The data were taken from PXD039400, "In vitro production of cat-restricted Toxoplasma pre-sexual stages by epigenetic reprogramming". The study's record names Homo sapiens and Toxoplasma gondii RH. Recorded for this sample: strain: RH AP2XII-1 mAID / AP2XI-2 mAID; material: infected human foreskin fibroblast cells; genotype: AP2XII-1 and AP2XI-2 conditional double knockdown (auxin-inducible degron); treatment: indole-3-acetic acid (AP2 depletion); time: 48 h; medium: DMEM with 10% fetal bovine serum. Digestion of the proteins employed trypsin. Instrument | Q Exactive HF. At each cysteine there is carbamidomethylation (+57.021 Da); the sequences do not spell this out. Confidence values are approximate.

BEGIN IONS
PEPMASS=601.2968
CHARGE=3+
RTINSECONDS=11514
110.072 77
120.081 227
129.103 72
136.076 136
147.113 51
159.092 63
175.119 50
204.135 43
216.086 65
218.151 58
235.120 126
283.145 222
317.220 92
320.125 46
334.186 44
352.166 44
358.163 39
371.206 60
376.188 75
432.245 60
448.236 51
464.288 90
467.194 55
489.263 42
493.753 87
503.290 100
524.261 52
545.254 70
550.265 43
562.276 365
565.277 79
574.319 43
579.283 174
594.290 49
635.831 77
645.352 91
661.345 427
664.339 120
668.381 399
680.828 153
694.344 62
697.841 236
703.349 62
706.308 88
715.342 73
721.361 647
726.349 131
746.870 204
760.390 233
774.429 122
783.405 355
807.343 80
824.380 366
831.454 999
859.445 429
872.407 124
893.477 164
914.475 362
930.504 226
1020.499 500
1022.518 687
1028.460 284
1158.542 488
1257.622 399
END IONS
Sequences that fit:
* FYPHVNNFDGFFVAK - very high, 99%
Modifications: none
Precursor error: +3.4 ppm
Matched intensity: 27%
Bonds covered: 9 of 14
Protein: NOL1/NOP2/sun family domain-containing protein (BN1205_082290, B9PTZ1)
Location: 573-587
Protein's organism: Toxoplasma gondii
Observed mass: 1800.869 Da
Residues whose order the peaks leave open: F1-P3, V5-N7, G10-F11
Peak annotations:
147.113	y1
218.151	y2
317.220	y3
464.288	y4
668.381	y6
783.405	y7
1257.622	y11
697.841	y12++
545.254	b4
872.407	b7
129.103	y1-H2O
283.145	a2
320.125	int. FDG
334.186	int. PHV
352.166	int. GFF
467.194	int. FDGF
562.276	int. PHVNN
110.072	imm H
120.081	imm F
136.076	imm Y